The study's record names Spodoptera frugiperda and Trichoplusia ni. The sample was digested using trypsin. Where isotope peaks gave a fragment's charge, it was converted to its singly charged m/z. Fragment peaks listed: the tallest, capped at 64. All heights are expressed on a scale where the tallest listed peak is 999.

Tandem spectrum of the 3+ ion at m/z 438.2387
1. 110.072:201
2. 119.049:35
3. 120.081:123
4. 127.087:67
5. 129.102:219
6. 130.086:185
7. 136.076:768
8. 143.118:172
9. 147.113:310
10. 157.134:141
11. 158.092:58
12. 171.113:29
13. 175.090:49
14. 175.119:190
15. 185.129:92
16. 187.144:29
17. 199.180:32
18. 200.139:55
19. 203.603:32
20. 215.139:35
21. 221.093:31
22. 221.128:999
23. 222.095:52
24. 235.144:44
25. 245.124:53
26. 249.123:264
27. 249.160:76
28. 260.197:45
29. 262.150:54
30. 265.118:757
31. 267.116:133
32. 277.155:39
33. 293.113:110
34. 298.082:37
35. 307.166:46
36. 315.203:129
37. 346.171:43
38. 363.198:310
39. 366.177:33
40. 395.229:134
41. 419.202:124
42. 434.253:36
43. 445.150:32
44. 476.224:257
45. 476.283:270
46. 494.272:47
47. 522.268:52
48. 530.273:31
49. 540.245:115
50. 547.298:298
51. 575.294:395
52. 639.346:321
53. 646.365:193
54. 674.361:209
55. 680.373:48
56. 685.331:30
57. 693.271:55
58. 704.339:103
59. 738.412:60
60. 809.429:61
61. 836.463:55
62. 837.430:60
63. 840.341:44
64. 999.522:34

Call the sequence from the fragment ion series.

From precursor m/z 438.2387 and charge 3+, the neutral mass comes to 1311.694 Da.

y ions: C-terminus first, starting mass water plus a proton (19.018):
y1 175.119: +156.101 = R
y2 262.150: +87.031 = S
y3 363.198: +101.048 = T
y4 476.283: +113.085 = L/I
y5 639.346: +163.063 = Y
y6 738.412: +99.066 = V
Spacing between the final y ion and MH+: 574.29 = a gap (residues unknown)

b ladder (N-terminus first), start = proton (1.007):
b ion 419.202: +418.195 = a gap (residues unknown)
b ion 476.224: +57.022 = G
b ion 575.294: +99.070 = V
b ion 674.361: +99.067 = V
b ion 837.430: +163.069 = Y

These singly charged ions give only part of the sequence: [gap 418.195]GVVYLTSR. L stands for leucine or isoleucine, which have the same mass.

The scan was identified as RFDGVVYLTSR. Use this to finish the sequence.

RFD accounts for the 418.195 gap (calc. 418.196).
Total: 1311.694 Da calculated, 1311.694 Da from the precursor.

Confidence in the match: firm
Peak assignments: 175.119 -> y1; 262.150 -> y2; 363.198 -> y3; 476.283 -> y4; 639.346 -> y5; 738.412 -> y6; 419.202 -> b3; 476.224 -> b4; 575.294 -> b5; 674.361 -> b6; 837.430 -> b7; 158.092 -> y1-NH3; 245.124 -> y2-NH3; 346.171 -> y3-NH3; 547.298 -> a5; 646.365 -> a6; 809.429 -> a7; 120.081 -> immonium F; 136.076 -> immonium Y